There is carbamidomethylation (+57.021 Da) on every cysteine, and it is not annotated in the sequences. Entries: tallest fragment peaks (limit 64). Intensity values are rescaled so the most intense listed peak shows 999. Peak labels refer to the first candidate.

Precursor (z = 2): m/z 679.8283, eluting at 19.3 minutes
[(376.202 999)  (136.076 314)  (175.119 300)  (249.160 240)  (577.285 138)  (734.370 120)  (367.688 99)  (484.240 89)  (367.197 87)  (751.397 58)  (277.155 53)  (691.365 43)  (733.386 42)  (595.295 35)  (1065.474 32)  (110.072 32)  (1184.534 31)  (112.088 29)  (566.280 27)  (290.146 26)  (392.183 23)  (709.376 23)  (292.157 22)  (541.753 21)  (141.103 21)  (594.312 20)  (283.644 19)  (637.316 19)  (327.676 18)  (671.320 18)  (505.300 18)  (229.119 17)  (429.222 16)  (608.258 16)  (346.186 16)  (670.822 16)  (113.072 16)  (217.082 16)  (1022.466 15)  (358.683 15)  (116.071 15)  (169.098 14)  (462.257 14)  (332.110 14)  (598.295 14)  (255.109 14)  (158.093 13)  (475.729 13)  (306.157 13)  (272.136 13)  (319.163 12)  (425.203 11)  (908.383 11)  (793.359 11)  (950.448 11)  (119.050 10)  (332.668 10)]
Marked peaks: 175.119 = y1; 290.146 = y2; 327.676 = y5++; 751.397 = y6; 376.202 = y6++; 484.240 = y8++; 541.753 = y9++; 598.295 = y10++; 277.155 = b2; 392.183 = b3; 608.258 = b5; 1184.534 = b10; 158.093 = y1-NH3; 272.136 = y2-H2O; 429.222 = y3-NH3; 566.280 = y4-NH3; 637.316 = y5-NH3; 319.163 = y5-NH3++; 733.386 = y6-H2O; 734.370 = y6-NH3; 367.197 = y6-H2O++; 367.688 = y6-NH3++; 425.203 = y7-NH3++; 950.448 = y8-NH3; 475.729 = y8-NH3++; 1065.474 = y9-NH3; 249.160 = a2; 670.822 = parent-H2O++; 671.320 = parent-NH3++; 141.103 = PA-CO internal; 169.098 = PA internal; 217.082 = DT internal; 229.119 = ID internal; 306.157 = PAH internal; 332.110 = DTD internal; 462.257 = PAHR internal; 577.285 = PAHRD internal; 110.072 = imm. H; 112.088 = imm. R-NH3; 136.076 = imm. Y
Top hit: YIDTDPAHRDR, 99%
Mods: none
Chemical formula: C57H87N19O20
Bond coverage: 7 of 10
Neutral mass: 1357.642 Da

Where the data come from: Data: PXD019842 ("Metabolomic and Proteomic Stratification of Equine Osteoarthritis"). The sample was prepared from Equus caballus. Conditions of this sample: material: synovial fluid; extract: native (no depletion). Digestion: trypsin. Data were collected on Q Exactive.